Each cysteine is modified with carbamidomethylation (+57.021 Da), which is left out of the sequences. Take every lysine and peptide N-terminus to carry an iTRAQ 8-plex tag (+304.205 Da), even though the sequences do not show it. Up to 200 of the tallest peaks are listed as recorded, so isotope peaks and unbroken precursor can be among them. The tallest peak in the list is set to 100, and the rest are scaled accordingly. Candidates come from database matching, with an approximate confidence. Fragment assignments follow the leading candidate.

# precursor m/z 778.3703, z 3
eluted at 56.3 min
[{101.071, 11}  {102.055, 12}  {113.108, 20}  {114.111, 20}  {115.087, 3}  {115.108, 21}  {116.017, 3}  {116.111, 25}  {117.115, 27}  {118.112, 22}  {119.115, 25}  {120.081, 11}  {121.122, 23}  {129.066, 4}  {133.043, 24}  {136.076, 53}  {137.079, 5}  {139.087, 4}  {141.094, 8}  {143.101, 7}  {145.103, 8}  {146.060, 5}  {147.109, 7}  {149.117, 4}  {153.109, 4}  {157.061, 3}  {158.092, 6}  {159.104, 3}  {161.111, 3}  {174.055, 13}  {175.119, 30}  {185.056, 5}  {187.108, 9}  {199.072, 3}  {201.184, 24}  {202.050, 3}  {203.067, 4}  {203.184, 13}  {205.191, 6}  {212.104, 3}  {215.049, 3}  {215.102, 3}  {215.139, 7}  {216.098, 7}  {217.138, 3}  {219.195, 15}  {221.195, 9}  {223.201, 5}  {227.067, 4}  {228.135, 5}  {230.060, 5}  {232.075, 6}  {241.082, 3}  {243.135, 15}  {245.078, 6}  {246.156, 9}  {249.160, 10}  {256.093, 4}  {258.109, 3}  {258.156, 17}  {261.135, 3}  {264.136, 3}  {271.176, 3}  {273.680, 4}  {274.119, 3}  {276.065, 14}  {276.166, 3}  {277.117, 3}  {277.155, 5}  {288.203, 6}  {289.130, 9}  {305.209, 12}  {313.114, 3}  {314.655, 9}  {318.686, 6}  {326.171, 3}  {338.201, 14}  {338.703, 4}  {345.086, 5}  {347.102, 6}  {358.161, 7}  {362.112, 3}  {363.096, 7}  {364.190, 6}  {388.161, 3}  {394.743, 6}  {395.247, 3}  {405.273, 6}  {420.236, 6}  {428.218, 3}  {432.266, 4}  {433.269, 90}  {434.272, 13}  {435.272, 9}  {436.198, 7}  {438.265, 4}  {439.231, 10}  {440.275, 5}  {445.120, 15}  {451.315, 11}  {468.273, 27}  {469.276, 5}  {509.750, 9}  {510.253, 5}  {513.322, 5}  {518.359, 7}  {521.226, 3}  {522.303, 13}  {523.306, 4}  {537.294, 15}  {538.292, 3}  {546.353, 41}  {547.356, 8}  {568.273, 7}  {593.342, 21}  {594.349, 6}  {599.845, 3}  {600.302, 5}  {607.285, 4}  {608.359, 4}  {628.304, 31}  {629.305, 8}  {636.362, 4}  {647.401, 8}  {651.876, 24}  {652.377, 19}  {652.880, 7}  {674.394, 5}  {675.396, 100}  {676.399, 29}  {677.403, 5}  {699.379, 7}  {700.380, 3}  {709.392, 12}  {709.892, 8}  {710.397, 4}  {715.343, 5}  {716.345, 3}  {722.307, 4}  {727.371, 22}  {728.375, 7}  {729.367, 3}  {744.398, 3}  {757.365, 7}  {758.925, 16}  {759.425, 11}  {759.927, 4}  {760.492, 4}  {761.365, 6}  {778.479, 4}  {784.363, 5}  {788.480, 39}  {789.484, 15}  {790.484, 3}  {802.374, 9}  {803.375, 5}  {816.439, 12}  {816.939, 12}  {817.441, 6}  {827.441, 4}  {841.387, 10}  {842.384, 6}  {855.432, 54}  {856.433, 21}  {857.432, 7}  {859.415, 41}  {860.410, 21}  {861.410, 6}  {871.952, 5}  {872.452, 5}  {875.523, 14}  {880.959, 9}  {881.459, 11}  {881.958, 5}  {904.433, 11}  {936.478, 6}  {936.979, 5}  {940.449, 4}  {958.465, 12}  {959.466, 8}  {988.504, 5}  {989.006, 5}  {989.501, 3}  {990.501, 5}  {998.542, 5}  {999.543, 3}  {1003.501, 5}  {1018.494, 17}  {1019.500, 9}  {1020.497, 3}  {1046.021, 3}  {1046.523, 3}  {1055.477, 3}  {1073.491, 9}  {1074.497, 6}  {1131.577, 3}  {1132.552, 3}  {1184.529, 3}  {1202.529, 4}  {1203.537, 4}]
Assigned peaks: 175.12 y1 +R, 276.17 y2 +T, 439.23 y3 +Y, 568.27 y4 +E, 715.34 y5 +F, 802.37 y6 +S, 958.47 y8 +VG, 1073.49 y9 +D, 1202.53 y10 +E, 468.27 b1 +Y, 628.30 b2 +C, 727.37 b3 +V, 855.43 b4 +Q, 1018.49 b5 +Y, 1131.58 b6 +L, 158.09 y1-NH3, 258.16 y2-H2O, 784.36 y6-H2O, 841.39 y7-H2O, 940.45 y8-H2O, 1055.48 y9-H2O, 1184.53 y10-H2O, 440.28 a1, 600.30 a2, 699.38 a3, 827.44 a4, 990.50 a5, 358.16 int. LED, 388.16 int. CVQ, 521.23 int. YLED, 101.07 immonium Q, 102.06 immonium E, 133.04 immonium C(cam), 136.08 immonium Y, 305.21 cleaved tag, 113.11 tag reporter, 114.11 tag reporter, 115.11 tag reporter, 116.11 tag reporter, 117.12 tag reporter, 118.11 tag reporter, 119.12 tag reporter, 121.12 tag reporter, 137.08 immonium Y 13C, 469.28 b1 13C, 629.31 b2 13C, 700.38 a3 13C, 716.35 y5 13C, 728.38 b3 13C, 729.37 b3 13C2, 803.38 y6 13C, 842.38 y7-H2O 13C, 856.43 b4 13C, 857.43 b4 13C2, 959.47 y8 13C, 1019.50 b5 13C, 1020.50 b5 13C2, 1074.50 y9 13C, 1203.54 y10 13C
Call: YCVQYLEDVGSFEYTR
Confidence: 0.99
Calculated mass: 2332.0989 Da
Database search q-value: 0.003
Protein match: Geranylgeranyl pyrophosphate synthase (Ggps1, Q6F596)
Measured neutral mass: 2332.089 Da
Residues whose order the peaks leave open: V9-G10

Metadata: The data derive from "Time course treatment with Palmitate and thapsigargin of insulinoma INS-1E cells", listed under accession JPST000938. Species sampled: Rattus rattus. Sample conditions: material: INS-1E insulinoma cells; strain: INS-1E. Cleaved with trypsin. Instrument: LTQ Orbitrap Velos; fragmentation: HCD.